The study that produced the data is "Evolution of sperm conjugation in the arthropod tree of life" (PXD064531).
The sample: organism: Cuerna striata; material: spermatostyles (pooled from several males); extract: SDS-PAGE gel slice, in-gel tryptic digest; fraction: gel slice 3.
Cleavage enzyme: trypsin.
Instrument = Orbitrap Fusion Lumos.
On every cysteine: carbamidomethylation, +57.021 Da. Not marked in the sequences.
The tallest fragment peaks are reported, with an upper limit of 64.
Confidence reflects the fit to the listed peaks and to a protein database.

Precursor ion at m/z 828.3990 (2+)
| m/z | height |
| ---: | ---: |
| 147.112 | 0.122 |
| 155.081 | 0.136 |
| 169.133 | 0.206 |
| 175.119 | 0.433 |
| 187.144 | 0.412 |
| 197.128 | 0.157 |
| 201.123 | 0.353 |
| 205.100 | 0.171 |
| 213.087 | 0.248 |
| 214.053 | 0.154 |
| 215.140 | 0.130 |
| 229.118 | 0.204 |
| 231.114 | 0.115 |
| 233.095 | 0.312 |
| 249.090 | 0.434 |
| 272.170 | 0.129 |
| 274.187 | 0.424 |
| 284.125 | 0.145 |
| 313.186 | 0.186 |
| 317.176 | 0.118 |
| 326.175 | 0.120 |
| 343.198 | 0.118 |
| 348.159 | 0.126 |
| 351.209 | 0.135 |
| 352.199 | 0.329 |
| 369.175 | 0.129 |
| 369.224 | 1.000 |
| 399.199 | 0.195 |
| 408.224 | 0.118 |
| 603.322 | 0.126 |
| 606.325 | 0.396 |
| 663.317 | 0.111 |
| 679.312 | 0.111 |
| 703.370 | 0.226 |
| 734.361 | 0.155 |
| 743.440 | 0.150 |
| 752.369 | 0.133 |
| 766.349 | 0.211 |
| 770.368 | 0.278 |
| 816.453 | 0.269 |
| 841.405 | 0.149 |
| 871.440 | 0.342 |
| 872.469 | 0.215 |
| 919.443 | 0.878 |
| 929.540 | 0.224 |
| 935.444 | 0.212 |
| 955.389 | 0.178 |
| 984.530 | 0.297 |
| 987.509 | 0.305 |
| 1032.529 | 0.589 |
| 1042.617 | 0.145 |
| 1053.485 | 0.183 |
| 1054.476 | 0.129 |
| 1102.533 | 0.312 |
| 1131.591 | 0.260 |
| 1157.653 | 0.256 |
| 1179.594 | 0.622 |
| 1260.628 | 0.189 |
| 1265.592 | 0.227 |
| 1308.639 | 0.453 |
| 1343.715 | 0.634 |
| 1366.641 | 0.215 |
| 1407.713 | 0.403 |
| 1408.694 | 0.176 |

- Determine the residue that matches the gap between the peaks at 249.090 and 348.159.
  Here the gap is 99.069, a match for valine (V) with its residue mass of 99.068.

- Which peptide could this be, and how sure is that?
  TM(ox)VEFLGQMAYPPR
ID confidence: 99%

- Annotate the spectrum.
  175.119 -> y1; 249.090 -> b2; 272.170 -> y2; 348.159 -> b3; 352.199 -> y3-NH3; 369.224 -> y3; 603.322 -> y5; 734.361 -> y6; 919.443 -> y8; 1032.529 -> y9; 1179.594 -> y10; 1308.639 -> y11; 1407.713 -> y12

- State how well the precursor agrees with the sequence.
  -0.8 ppm, based on a calculated m/z of 828.3996.

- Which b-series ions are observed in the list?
  b2 and b3.

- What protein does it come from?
  Cytosol aminopeptidase (g.22067, A0A1B6F8M8, Cuerna arida), residues 527 to 540.

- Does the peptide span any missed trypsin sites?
  It has none.